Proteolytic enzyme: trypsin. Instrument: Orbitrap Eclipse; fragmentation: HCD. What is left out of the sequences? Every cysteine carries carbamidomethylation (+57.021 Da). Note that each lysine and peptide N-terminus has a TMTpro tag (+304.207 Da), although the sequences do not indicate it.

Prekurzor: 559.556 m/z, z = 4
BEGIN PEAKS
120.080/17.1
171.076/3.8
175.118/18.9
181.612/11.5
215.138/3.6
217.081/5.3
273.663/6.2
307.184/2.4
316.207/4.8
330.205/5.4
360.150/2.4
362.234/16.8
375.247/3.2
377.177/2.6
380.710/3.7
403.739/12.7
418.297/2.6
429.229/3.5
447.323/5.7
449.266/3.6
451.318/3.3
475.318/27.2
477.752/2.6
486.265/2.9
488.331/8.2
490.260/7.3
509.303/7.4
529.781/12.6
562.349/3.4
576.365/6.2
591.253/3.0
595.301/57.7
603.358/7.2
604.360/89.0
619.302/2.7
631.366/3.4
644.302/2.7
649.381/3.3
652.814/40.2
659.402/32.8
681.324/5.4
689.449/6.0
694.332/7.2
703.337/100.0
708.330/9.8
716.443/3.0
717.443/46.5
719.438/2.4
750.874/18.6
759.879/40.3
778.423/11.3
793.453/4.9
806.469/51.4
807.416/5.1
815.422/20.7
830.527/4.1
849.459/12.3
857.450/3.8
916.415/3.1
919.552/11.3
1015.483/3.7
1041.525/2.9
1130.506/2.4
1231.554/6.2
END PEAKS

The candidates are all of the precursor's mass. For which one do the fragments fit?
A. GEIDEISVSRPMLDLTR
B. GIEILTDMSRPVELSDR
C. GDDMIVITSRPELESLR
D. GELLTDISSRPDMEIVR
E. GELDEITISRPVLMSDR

B fits best. Matched fragment ions of the b and y series: 3 for A, 16 for B, 2 for C, 6 for D and 4 for E.

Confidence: firm, 99%
Fragment ions: 175.118 y1; 377.177 y3; 490.260 y4; 619.302 y5; 815.422 y7; 486.265 y8^2+; 529.781 y9^2+; 595.301 y10^2+; 652.814 y11^2+; 703.337 y12^2+; 759.879 y13^2+; 362.234 b1; 475.318 b2; 604.360 b3; 717.443 b4; 830.527 b5; 360.150 y3-NH3; 477.752 y8-NH3^2+; 1041.525 y9-NH3; 644.302 y11-NH3^2+; 694.332 y12-H2O^2+; 750.874 y13-H2O^2+; 807.416 y14-H2O^2+; 447.323 a2; 576.365 a3; 689.449 a4; 215.138 internal-LT; 217.081 internal-TD; 429.229 internal-VELS